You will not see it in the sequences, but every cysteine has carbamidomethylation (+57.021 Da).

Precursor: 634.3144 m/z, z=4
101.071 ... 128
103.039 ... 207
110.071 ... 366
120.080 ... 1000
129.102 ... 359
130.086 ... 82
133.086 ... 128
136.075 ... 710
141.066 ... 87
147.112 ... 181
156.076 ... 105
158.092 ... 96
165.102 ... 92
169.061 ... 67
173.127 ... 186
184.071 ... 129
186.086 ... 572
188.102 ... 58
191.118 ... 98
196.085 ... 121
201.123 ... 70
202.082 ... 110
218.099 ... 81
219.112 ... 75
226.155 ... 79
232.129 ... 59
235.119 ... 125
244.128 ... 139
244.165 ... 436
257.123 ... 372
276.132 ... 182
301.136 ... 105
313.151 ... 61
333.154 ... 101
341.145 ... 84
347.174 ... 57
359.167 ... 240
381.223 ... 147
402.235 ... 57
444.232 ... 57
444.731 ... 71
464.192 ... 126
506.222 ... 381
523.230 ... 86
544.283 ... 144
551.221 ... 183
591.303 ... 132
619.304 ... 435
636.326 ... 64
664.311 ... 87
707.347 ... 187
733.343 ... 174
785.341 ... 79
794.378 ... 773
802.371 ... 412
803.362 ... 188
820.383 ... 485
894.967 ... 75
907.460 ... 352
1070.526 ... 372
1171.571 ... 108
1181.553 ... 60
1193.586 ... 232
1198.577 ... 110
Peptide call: KDDFINSIANAFQYISYYHPK
Conf.: firm, 99%
Other contenders: none close
PTMs: none; Calculated monoisotopic mass: 2533.2278 Da; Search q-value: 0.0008; Measured neutral mass: 2533.228 Da
Annotated peaks: immonium Q (101.071), immonium H (110.071), immonium F (120.080), y1-H2O (129.102), y1-NH3 (130.086), immonium Y (136.075), y1 (147.112), AN-CO internal (158.092), SI-CO internal (173.127), NS-H2O internal (184.071), AN internal (186.086), y3++ (191.118), SI internal (201.123), NS internal (202.082), AF internal (219.112), y2-H2O (226.155), HP internal (235.119), b2 (244.128), y2 (244.165), ANA internal (257.123), FQ internal (276.132), NAF internal (333.154), b3-H2O (341.145), y3 (381.223), YYH internal (464.192), b4 (506.222), y4 (544.283), SYYH internal (551.221), b5 (619.304), y5 (707.347), b6 (733.343), y6 (794.378), b7-H2O (802.371), b7 (820.383), y7 (907.460), y8 (1070.526), b11-H2O (1171.571), y9-NH3 (1181.553), y9 (1198.577)

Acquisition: Enzymatic digestion was performed using trypsin. MS instrument: Q Exactive. Fragment peaks have been charge-reduced to 1+ wherever their charge could be determined.